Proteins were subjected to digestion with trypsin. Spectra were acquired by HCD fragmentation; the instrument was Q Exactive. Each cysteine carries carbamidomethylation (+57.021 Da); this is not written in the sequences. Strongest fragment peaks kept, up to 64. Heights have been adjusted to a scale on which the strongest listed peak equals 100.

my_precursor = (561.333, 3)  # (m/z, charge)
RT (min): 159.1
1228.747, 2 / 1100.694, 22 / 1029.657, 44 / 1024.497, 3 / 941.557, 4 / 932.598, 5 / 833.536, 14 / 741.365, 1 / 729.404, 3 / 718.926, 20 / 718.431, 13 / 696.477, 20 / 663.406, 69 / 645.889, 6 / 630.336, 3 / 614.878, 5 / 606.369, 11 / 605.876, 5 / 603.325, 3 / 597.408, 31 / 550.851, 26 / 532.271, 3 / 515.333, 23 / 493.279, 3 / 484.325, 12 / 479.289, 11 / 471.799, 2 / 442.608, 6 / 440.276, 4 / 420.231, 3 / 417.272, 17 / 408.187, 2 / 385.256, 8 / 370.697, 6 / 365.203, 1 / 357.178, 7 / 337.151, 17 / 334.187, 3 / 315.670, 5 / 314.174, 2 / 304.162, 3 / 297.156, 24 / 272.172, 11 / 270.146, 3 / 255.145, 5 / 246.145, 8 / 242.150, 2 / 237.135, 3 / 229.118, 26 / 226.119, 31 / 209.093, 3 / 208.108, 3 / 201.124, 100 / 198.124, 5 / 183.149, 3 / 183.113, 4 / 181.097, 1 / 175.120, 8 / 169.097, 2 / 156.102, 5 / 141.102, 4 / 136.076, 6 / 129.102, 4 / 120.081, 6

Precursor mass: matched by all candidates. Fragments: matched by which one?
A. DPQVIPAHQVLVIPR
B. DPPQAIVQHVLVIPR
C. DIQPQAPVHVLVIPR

Result: C, DIQPQAPVHVLVIPR. How many b and y ions match? 6 for A, 8 for B and 18 for C.

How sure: almost certain
Peaks accounted for: 141.102 internal AP-28 | 169.097 internal AP | 175.120 y1 | 198.124 internal QP-28 | 201.124 a2 | 226.119 internal QP | 229.118 b2 | 237.135 internal VH | 242.150 internal IQ | 255.145 y2-17 | 272.172 y2 | 297.156 internal PQA | 334.187 internal PVH | 357.178 b3 | 385.256 y3 | 417.272 y7(2+) | 442.608 y12(3+) | 484.325 y4 | 493.279 internal PQAPV | 515.333 y9(2+) | 550.851 y10(2+) | 597.408 y5 | 606.369 y11-17(2+) | 614.878 y11(2+) | 630.336 internal PQAPVH | 663.406 y12(2+) | 696.477 y6 | 718.926 y13-17(2+) | 833.536 y7 | 932.598 y8 | 1029.657 y9 | 1100.694 y10 | 1228.747 y11